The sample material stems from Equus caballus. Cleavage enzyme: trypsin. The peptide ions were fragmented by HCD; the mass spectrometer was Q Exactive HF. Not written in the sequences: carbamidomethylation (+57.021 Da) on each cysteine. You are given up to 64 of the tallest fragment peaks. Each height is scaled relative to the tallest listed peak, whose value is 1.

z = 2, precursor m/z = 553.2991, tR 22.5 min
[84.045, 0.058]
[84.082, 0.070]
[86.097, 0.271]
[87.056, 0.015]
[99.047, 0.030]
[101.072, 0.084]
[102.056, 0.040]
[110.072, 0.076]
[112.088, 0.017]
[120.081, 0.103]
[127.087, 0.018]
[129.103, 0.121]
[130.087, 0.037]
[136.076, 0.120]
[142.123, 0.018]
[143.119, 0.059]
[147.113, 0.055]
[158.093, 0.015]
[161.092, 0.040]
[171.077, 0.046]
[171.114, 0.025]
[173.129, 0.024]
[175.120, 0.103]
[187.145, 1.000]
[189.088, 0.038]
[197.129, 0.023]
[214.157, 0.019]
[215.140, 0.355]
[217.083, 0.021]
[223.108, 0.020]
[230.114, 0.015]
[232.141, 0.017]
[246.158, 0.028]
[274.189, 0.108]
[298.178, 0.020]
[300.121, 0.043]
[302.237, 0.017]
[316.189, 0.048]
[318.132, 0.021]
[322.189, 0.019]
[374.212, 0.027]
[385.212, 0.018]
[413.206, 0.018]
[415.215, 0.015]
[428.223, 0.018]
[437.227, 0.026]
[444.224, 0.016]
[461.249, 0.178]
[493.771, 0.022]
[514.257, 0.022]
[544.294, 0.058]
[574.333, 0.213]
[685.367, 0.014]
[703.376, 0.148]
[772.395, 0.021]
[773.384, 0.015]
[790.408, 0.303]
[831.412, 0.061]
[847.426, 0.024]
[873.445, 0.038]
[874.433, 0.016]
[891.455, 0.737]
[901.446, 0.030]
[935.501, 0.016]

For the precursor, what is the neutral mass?
Taking the proton mass 1.00728 off the m/z and then multiplying by 2 gives 1104.584 Da.

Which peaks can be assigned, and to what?
y1	175.120
y2	246.158
y3	374.212
y4	461.249
y5	574.333
y6	703.376
y7	790.408
y8	891.455
b2	215.140
b3	316.189
y1-NH3	158.093
y4-NH3	444.224
y6-H2O	685.367
y7-H2O	772.395
y7-NH3	773.384
y8-H2O	873.445
y8-NH3	874.433
y8-H2O^2	437.227
y9-H2O^2	493.771
b2-H2O	197.129
b3-H2O	298.178
b4-H2O	385.212
b5-H2O	514.257
a2	187.145
precursor-H2O^2	544.294
internal-TS-CO	161.092
internal-TS-H2O	171.077
internal-TS	189.088
internal-SE	217.083
internal-TSE-H2O	300.121
internal-TSE	318.132
imm. E-H2O	84.045
imm. L/I	86.097
imm. Q	101.072
imm. E	102.056
imm. R-NH3	112.088

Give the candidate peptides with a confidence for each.
TLTSELSQAR
Certainty: 99%
Other possibilities: none

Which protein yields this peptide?
Ezrin (EZR, F7BPT4), residues 611 to 620.

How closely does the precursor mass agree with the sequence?
From the calculated m/z, 553.2960, an error of +5.6 ppm follows.

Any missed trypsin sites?
No, none.